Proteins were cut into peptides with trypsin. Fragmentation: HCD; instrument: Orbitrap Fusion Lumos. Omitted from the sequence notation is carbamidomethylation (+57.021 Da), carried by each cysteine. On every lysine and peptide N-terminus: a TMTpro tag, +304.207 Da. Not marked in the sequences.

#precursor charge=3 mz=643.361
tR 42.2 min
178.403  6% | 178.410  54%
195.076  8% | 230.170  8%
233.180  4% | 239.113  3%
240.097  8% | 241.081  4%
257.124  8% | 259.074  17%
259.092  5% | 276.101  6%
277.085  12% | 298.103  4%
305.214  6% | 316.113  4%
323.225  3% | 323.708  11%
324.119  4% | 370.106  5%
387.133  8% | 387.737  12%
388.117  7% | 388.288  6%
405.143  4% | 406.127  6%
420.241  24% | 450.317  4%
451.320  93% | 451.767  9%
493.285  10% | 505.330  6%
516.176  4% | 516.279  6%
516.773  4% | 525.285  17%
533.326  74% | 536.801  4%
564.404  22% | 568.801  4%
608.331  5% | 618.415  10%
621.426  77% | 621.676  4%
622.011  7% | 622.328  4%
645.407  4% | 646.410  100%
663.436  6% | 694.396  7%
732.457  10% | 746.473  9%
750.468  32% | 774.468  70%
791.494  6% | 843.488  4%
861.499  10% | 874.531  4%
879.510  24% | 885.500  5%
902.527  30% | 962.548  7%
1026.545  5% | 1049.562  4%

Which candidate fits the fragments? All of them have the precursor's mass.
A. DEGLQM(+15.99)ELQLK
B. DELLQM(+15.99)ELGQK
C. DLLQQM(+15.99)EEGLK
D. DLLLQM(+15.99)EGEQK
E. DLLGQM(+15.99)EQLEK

C, i.e. DLLQQM(+15.99)EEGLK. How many b and y ions match? 3 for A, 2 for B, 12 for C, 4 for D and 4 for E.

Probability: 0.99
Fragment ions:
241.081,int EE-H2O
257.124,int QQ
259.074,int M(+15.99)E-H2O
259.092,int EE
276.101,int QM(+15.99)
277.085,int M(+15.99)E
298.103,int EEG-H2O
305.214,whole tag
316.113,int EEG
387.133,int QM(+15.99)E-H2O
388.117,int M(+15.99)EE-H2O
405.143,int QM(+15.99)E
406.127,int M(+15.99)EE
420.241,b1
451.320,y1
505.330,a2
533.326,b2
564.404,y2
568.801,y7-H2O^2
618.415,a3
621.426,y3
646.410,b3
732.457,y4-H2O
746.473,a4
750.468,y4
774.468,b4
861.499,y5-H2O
874.531,a5
879.510,y5
885.500,b5-NH3
902.527,b5
962.548,y6-CH4SO
1026.545,y6
1049.562,b6